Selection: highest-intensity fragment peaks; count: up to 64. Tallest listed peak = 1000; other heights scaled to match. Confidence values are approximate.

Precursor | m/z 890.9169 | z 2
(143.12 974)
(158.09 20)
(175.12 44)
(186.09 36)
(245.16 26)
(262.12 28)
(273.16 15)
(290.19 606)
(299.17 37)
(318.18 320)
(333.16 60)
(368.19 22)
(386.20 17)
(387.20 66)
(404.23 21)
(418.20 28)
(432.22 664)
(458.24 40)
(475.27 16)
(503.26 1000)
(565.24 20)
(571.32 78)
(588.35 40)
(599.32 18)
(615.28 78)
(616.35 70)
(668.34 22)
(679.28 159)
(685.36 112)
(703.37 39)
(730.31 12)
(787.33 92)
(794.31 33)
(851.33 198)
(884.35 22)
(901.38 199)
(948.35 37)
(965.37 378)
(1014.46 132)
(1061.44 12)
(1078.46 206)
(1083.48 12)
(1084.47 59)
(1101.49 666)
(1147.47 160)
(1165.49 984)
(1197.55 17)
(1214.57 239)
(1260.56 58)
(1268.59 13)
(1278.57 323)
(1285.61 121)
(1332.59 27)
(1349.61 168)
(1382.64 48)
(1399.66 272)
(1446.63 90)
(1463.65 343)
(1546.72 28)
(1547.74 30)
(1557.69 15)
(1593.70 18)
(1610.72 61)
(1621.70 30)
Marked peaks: 175.12 [y1 +R], 418.20 [y3 +NE], 565.24 [y4 +M[Oxidation]], 679.28 [y5 +N], 794.31 [y6 +D], 851.33 [y7 +G], 965.37 [y8 +N], 1078.46 [y9 +L], 1165.49 [y10 +S], 1278.57 [y11 +I], 1349.61 [y12 +A], 1463.65 [y13 +N], 1610.72 [y14 +F], 318.18 [b2 +[Carbamidomethyl]-IF], 432.22 [b3 +N], 503.26 [b4 +A], 616.35 [b5 +I], 703.37 [b6 +S], 158.09 [y1-NH3], 615.28 [y5-CH4SO], 730.31 [y6-CH4SO], 787.33 [y7-CH4SO], 901.38 [y8-CH4SO], 948.35 [y8-NH3], 1014.46 [y9-CH4SO], 1061.44 [y9-NH3], 1101.49 [y10-CH4SO], 1214.57 [y11-CH4SO], 1260.56 [y11-H2O], 1285.61 [y12-CH4SO], 1332.59 [y12-NH3], 1399.66 [y13-CH4SO], 1446.63 [y13-NH3], 1546.72 [y14-CH4SO], 1593.70 [y14-NH3], 599.32 [b5-NH3], 685.36 [b6-H2O], 143.12 [a1], 290.19 [a2], 404.23 [a3], 475.27 [a4], 588.35 [a5], 186.09 [int NA], 262.12 [int FN], 299.17 [int NAI], 333.16 [int FNA], 386.20 [int NAIS]
Plausible peptides:
* [Carbamidomethyl]-IFNAISLNGDNM[Oxidation]NER (confidence 85%)
* anything else (confidence 15%)
Elemental formula: C73H117N23O27S
Calculated monoisotopic mass: 1779.8210 Da
Matched intensity: 93%

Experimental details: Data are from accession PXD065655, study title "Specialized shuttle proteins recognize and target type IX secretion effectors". The sample analysed here came from Flavobacterium johnsoniae. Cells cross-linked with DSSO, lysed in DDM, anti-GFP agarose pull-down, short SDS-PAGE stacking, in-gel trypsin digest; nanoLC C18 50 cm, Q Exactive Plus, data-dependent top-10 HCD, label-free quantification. Experimental condition: strain: CJ1827 (streptomycin-resistant derivative of ATCC 17061); material: cell lysate; medium: Casitone Yeast Extract (CYE); extract: anti-GFP co-immunoprecipitation after DSSO cross-linking. enzyme=trypsin. Acquisition instrument: Q Exactive Plus. Fragments with a clear isotope pattern were recalculated as singly charged ions.